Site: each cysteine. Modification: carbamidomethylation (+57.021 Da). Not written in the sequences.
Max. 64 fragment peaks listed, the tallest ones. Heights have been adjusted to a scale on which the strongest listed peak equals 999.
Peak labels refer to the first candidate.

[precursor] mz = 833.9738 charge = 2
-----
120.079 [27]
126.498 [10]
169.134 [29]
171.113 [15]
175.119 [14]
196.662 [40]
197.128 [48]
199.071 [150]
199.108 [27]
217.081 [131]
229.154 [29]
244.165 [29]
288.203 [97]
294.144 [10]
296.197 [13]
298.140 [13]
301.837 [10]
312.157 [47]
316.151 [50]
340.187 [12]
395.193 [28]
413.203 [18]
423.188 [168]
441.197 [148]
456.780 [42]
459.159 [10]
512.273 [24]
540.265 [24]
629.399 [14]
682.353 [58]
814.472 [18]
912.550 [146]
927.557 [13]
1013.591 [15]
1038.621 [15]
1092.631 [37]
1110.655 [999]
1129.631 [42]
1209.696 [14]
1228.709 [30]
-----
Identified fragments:
- internal-VP-28, 169.134
- internal-PT-28, 171.113
- y1, 175.119
- internal-VP, 197.128
- internal-SE-18, 199.071
- internal-PT, 199.108
- internal-SE, 217.081
- y2, 288.203
- internal-SEV-18, 298.140
- b3-17, 312.157
- internal-SEV, 316.151
- internal-SEVP, 413.203
- b4-17, 441.197
- y8^2+, 456.780
- b5-17, 540.265
- y5, 629.399
- y8, 912.550
- y9, 1013.591
- y10-18, 1092.631
- y10, 1110.655
Top hit: QLSEVPTPSVILDLR
Match confidence: 0.90
Could also be: none
Mods: none; Calculated mass: 1665.9301 Da; Error: +1.7 ppm; Cleavages seen: 6 of 14; Protein: D-serine dehydratase-like domain-containing protein (SMACR_05804, A0A8S8ZMR6); Protein positions: 29-43; Organism: Sordaria macrospora; Residues the ladder does not order: Q1-V5, P8-V10, I11-D13

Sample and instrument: Sample origin: Sordaria macrospora. Experimental condition: strain: R19027 (wild type); genotype: wild type; genome: PRJNA391581; material: mycelium; time: 7 days; medium: BMM liquid medium; method: trypsin digestion, pH 8. The protein sample was treated with trypsin for digestion.